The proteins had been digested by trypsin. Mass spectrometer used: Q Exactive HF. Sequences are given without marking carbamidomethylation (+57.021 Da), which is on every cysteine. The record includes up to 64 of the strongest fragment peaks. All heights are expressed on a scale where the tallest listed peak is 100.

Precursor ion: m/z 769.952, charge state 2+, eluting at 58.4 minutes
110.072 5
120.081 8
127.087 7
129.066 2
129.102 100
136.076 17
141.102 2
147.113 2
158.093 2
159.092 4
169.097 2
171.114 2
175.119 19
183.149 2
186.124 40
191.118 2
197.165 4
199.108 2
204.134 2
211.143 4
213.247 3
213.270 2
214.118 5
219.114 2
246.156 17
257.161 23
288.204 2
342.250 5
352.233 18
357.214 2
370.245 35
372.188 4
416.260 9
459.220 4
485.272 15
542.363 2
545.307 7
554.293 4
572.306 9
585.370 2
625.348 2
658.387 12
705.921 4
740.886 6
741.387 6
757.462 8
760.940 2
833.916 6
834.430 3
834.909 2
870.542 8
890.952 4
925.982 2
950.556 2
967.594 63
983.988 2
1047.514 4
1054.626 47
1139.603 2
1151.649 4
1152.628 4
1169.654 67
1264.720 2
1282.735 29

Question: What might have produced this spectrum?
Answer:
* AGKIDSPLVLEQLR, 99%

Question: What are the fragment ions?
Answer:
mz,ion
1169.65,y10
967.59,y8
1054.63,y9
186.12,int(GK)
370.25,b4
1282.74,y11
257.16,b3
175.12,y1
352.23,b4-18
485.27,b5
658.39,y5
572.31,b6
416.26,y3
757.46,y6
870.54,y7
545.31,y4
342.25,a4
1152.63,y10-17
705.92,y12^2
211.14,int(PL)
554.29,b6-18
1151.65,y10-18
288.20,y2
1264.72,y11-18
129.07,b2
760.94,precursor-18^2
183.15,int(PL-28)
158.09,y1-17
950.56,y8-17
357.21,int(KID)